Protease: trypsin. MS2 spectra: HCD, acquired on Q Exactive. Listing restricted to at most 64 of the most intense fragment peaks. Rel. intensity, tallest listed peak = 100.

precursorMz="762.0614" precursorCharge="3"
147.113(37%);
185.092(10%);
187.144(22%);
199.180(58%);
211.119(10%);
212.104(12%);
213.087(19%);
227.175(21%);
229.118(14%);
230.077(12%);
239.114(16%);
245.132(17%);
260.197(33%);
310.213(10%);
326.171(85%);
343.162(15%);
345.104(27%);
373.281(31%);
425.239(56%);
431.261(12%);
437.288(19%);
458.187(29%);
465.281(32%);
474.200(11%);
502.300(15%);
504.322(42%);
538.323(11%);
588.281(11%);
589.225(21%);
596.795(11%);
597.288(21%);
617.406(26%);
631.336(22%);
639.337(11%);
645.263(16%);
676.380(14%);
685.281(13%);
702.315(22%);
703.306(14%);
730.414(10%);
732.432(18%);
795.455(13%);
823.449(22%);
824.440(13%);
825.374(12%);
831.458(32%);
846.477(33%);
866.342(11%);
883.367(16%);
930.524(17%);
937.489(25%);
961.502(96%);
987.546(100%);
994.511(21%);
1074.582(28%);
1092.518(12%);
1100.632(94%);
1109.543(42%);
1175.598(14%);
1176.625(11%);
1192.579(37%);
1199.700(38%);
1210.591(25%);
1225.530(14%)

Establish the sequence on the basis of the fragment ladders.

At charge 3+, a precursor m/z of 762.0614 gives a neutral mass of 2283.162 Da.

The y-ion series, read from the C-terminus, with a start of 19.018 (water plus a proton):
y1 147.113: +128.095 = K
y2 260.197: +113.084 = L/I
y3 373.281: +113.084 = L/I
y4 504.322: +131.041 = M
y5 617.406: +113.084 = L/I
y6 732.432: +115.026 = D
y7 846.477: +114.045 = N
y8 961.502: +115.025 = D
y9 1074.582: +113.080 = L/I
Step from the final y ion to the whole peptide (MH+): 1209.59 = a gap that this step does not resolve

Reading the b ions from the N-terminus, with a proton (1.007) as the start:
b2 227.175: +226.168 = perhaps L/I + L/I
b4 465.281: +238.106 = a gap consistent with H + T
b6 676.380: +211.099 = a gap consistent with N + P
b7 823.449: +147.069 = F
b8 937.489: +114.040 = N
b9 994.511: +57.022 = G
b10 1109.543: +115.032 = perhaps D
b11 1210.591: +101.048 = T

Putting the steps together: (226.168 Da)(238.106 Da)(211.099 Da)FNG(115.032 Da)TLDNDLMLLK. This is not a full sequence. L stands for leucine or isoleucine, which have the same mass.

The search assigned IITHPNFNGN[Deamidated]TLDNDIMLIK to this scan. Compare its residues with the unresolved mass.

The gap of 226.168 is II, calculated 226.168.
The gap of 238.106 is TH, calculated 238.107.
The gap of 211.099 is PN, calculated 211.096.
The gap of 115.032 is N[Deamidated], calculated 115.027.
Its calculated mass is 2283.157 Da, and the precursor gives 2283.162.

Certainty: fairly confident, 95%
Identified fragments: 147.113 [y1], 187.144 [y3 2+], 199.180 [a2], 211.119 [int(TH-CO)], 212.104 [int(PN)], 227.175 [b2], 229.118 [int(LD)], 230.077 [int(DN)], 239.114 [int(TH)], 245.132 [int(IM)], 260.197 [y2], 310.213 [b3-H2O], 343.162 [int(LDN)], 345.104 [int(DND)], 373.281 [y3], 437.288 [a4], 458.187 [int(LDND)], 465.281 [b4], 474.200 [int(NDIM)], 504.322 [y4], 596.795 [b11-H2O 2+], 597.288 [b11-NH3 2+], 617.406 [y5], 645.263 [int(PNFNGN[Deamidated])], 676.380 [b6], 732.432 [y6], 795.455 [a7], 823.449 [b7], 825.374 [b15-H2O 2+], 846.477 [y7], 937.489 [b8], 961.502 [y8], 994.511 [b9], 1074.582 [y9], 1092.518 [b10-NH3], 1109.543 [b10], 1192.579 [b11-H2O], 1210.591 [b11]